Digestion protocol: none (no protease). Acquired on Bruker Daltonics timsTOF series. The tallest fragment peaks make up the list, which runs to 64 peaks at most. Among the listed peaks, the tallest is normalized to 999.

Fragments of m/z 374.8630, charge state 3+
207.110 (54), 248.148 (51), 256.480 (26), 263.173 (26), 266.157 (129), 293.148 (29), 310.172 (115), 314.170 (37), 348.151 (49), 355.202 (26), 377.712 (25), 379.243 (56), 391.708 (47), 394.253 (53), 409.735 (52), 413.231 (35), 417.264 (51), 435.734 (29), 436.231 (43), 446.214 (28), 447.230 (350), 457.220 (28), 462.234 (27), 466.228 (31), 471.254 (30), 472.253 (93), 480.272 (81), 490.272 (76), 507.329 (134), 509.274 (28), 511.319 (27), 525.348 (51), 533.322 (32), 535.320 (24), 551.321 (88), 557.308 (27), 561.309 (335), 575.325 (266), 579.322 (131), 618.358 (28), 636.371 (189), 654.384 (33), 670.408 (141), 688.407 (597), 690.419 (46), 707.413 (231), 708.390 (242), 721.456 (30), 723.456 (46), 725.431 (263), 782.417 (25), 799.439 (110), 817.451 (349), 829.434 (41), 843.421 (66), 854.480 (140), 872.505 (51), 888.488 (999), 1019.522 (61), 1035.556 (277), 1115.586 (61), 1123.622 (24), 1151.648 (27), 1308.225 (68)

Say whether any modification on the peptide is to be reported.
None.

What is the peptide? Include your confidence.
  SFAEIKHKY | very likely

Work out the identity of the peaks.
y7 = 888.488; y5 = 688.407; y3 = 447.230; y6 = 817.451; y8 = 1035.556; y4 = 575.325; IKHK internal = 507.329; KH internal = 266.157; y2 = 310.172; y6-H2O = 799.439; IKH internal = 379.243; a2 = 207.110; KHK internal = 394.253; FAE internal = 348.151; y7-NH3++ = 436.231; AEI internal = 314.170; b8++ = 471.254; y7-H2O++ = 435.734; y2-NH3 = 293.148; y8-H2O++ = 509.274; y4-H2O = 557.308

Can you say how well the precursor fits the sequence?
Theoretical m/z = 374.8696, thus error = -17.6 ppm.

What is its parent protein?
Pro-cathepsin H (CTSH, P09668), residues 86 to 94.